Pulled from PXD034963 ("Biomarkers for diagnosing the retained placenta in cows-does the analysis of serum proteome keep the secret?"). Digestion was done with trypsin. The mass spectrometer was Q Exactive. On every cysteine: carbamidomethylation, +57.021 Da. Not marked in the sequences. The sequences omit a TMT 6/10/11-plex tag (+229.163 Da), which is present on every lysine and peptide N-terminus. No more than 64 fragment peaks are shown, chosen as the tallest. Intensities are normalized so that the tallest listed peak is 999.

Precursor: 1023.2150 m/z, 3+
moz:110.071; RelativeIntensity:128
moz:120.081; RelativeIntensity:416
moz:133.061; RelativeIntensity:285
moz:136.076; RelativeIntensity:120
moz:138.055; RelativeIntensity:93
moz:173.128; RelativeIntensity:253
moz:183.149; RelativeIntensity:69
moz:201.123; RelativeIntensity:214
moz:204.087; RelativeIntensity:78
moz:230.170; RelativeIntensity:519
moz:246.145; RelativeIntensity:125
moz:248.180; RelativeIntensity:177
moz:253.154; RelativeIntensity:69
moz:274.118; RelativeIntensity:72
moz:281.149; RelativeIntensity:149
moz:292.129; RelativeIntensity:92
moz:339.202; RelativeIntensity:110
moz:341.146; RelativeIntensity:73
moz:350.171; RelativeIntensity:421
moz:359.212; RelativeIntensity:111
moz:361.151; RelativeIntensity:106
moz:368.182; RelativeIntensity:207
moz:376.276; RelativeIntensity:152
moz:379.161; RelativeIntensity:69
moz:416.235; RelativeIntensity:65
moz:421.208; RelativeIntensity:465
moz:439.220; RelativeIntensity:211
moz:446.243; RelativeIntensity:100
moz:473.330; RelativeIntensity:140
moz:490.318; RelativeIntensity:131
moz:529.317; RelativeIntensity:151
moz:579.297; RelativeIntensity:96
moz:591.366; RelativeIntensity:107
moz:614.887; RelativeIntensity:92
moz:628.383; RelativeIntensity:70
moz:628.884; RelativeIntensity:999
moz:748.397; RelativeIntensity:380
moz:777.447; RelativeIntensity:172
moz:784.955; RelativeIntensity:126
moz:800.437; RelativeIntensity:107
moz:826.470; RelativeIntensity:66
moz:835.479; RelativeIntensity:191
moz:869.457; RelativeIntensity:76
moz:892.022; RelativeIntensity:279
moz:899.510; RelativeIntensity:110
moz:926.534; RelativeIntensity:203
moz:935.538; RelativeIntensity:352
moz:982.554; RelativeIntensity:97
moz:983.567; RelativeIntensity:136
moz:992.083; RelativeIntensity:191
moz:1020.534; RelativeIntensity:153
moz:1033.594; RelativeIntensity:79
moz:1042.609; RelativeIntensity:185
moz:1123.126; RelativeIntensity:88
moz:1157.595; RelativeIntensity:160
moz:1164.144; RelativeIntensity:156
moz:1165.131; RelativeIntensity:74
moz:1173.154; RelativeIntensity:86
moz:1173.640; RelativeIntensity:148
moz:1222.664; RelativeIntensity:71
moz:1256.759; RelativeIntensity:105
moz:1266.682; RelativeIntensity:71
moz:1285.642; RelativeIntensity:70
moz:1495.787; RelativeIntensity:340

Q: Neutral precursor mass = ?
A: Taking the proton mass 1.00728 off the m/z and then multiplying by 3 gives 3066.623 Da.

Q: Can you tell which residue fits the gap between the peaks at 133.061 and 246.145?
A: The residue matching the gap of 113.084 is leucine or isoleucine (L/I), residue mass 113.084.

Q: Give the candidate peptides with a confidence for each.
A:
1) ESGPSLVKPSQTLSLTCTVSGFSLN | firm, 99%

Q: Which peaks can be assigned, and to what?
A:
imm F 120.081
y1 133.061
int SL-CO 173.128
int SL 201.123
whole tag 230.170
y2 246.145
int SGF-H2O 274.118
int SGF 292.129
b1 359.212
int CTV 361.151
int SGFS 379.161
b2 446.243
b8++ 628.884
b11++ 784.955
b6 800.437
b12-H2O++ 826.470
b12++ 835.479
b13++ 892.022
b7 899.510
b14-H2O++ 926.534
b14++ 935.538
b15-NH3++ 983.567
b15++ 992.083
b16-H2O++ 1033.594
b16++ 1042.609
b18-H2O++ 1164.144
b18++ 1173.154
b19++ 1222.664
b8 1256.759

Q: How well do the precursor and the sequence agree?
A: The error is -2.6 ppm, given a calculated m/z of 1023.2177.

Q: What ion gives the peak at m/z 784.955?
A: m/z 784.955 is b11++: the first 11 residues (ESGPSLVKPSQ), charge 2+.

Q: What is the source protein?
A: Ig heavy chain variable region (A0A6B9SBI8), residues 6 to 30 (not unique: other genes encoding it, 2).